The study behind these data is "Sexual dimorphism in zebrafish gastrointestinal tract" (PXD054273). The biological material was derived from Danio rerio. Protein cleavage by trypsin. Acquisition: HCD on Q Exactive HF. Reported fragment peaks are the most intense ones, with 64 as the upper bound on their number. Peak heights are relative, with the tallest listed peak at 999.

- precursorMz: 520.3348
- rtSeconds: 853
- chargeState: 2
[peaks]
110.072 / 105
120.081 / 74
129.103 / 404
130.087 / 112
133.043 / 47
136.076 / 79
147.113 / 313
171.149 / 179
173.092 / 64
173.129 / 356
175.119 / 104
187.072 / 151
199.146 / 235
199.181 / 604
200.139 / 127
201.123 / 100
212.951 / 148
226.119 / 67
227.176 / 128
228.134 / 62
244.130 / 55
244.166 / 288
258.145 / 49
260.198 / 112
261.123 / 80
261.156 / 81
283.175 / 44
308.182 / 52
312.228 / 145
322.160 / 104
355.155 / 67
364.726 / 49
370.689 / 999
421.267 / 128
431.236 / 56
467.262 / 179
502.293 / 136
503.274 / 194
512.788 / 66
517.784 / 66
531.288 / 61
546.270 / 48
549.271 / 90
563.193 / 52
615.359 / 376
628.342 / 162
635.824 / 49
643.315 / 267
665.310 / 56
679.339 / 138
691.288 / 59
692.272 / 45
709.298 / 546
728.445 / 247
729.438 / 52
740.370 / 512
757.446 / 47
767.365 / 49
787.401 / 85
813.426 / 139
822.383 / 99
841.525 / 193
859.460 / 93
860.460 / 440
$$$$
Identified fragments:
mz,ion
171.15,a2
175.12,y1
199.15,b2
308.18,y6++
312.23,b3
364.73,y7++
421.27,y8++
615.36,y6
728.45,y7
841.53,y8
Top candidate: VVILGASKPR
Confidence: probable
Mods: none
Molecular formula: C47H86N14O12
Error: +0.1 ppm
Backbone bonds with an ion: 4 of 9
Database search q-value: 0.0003
Observed mass: 1038.655 Da
Order taken from the database: G5-P9